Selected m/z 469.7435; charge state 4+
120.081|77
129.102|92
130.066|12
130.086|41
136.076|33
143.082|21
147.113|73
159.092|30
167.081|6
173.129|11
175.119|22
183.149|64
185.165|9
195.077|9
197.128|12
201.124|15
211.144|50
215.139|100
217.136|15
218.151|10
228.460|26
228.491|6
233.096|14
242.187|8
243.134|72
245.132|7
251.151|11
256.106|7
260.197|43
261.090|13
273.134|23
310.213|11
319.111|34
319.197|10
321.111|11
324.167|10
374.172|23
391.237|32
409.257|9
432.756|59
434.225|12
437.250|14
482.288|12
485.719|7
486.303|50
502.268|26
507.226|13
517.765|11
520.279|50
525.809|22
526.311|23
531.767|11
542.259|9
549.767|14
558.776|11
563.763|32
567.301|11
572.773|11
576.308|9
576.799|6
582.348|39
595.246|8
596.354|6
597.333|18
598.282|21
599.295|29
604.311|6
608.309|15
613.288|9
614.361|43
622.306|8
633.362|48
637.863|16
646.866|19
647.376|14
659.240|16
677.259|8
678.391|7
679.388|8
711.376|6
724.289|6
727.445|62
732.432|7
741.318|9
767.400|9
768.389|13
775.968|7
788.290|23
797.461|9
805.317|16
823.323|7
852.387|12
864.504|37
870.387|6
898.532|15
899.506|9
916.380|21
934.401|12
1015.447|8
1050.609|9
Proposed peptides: {"EM[Oxidation]REDEKPLVLEMLK": "99%"}
Modifications: oxidation on M2 | Formula: C80H138N20O27S2 | Monoisotopic mass: 1874.9482 Da | Bond coverage: 8 of 14 | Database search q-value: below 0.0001 | From protein: Probable N-acetyltransferase 14 (NAT14, Q8WUY8) | Location: 10-24 | Precursor neutral mass: 1874.945 Da
Assigned peaks:
129.102,y1-H2O+
147.113,y1+
520.279,y4+
633.362,y5+
260.197,y2+
130.086,y1-NH3+
391.237,y3+
563.763,b9-H2O++
502.268,y4-H2O+
788.290,b6-H2O+
374.172,int LEM
916.380,b7-H2O+
659.240,b5-H2O+
507.226,b8-H2O++
934.401,b7+
572.773,b9++
310.213,int PLV
613.288,b10-H2O++
242.187,y2-H2O+
677.259,b5+
622.306,b10++
732.432,y6+
Apparently also in the isolation window: LELSVHLQPITR, charge 3, m/z 469.28; its peaks: y1+ 175.119, b2+ 243.134, y4+ 486.303, y5+ 614.361, y6+ 727.445, y7+ 864.504, y9+ 1050.609

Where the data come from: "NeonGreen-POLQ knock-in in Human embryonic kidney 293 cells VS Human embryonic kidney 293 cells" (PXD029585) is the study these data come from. This one is from Homo sapiens. Protease: trypsin. For these measurements the instrument was Orbitrap Exploris 480 and fragmentation was done by HCD.